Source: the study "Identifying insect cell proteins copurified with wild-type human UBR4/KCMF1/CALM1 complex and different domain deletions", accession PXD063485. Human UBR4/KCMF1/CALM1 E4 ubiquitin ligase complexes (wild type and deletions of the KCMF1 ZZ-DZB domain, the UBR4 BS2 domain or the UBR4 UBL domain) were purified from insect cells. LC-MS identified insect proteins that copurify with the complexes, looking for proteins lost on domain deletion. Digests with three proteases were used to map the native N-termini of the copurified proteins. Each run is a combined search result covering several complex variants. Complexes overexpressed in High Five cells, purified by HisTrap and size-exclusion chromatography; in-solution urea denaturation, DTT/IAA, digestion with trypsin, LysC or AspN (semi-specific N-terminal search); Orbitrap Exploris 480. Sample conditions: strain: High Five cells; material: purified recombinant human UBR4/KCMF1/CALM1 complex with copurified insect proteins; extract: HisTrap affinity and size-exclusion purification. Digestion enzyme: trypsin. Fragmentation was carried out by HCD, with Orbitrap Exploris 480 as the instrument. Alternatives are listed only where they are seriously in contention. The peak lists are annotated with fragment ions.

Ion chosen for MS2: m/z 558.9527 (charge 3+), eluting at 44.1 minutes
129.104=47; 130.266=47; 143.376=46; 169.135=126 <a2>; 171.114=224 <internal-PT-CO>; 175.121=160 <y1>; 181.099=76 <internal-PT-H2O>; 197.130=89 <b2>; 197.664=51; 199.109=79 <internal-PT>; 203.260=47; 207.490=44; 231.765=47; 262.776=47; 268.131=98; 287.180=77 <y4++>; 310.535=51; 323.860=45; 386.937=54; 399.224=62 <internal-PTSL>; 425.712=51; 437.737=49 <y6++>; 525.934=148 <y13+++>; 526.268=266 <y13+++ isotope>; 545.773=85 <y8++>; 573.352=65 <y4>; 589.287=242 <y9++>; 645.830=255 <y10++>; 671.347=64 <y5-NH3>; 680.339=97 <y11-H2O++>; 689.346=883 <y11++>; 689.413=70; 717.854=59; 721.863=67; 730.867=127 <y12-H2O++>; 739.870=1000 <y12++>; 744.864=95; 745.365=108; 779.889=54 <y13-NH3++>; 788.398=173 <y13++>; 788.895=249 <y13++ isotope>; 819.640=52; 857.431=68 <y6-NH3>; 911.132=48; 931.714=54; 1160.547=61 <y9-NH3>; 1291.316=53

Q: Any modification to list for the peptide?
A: Modifications to report: none.

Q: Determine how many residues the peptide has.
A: 14 residues.

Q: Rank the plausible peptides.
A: VPTSLSSEWDELRR, 99%